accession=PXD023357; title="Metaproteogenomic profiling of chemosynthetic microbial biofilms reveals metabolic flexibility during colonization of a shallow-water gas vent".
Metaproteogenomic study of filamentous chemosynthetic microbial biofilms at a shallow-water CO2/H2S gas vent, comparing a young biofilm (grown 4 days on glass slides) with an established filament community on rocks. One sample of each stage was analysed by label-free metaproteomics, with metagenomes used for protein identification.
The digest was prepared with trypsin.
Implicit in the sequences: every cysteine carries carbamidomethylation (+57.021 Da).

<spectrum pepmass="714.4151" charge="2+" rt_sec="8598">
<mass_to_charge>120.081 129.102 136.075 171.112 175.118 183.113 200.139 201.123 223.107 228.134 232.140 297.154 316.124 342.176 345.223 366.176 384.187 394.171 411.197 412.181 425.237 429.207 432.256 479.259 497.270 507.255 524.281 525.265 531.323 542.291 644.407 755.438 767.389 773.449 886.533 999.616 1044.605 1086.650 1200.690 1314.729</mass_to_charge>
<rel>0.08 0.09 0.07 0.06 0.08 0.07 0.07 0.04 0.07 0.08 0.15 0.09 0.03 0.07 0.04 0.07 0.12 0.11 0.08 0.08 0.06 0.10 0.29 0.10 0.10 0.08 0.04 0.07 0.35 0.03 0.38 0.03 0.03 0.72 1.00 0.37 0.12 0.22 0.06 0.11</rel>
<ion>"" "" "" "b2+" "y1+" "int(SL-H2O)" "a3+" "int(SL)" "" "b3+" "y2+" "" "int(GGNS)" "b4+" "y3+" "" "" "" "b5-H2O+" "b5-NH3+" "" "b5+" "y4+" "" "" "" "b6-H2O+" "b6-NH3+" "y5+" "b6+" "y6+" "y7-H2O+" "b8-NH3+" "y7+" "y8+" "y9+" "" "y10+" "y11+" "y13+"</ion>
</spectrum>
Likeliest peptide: LGGNSLLEIVSLGR (0.99)
Modified residues: none
Error: +0.9 ppm
Bonds covered: 13 of 13
Precursor neutral mass: 1426.816 Da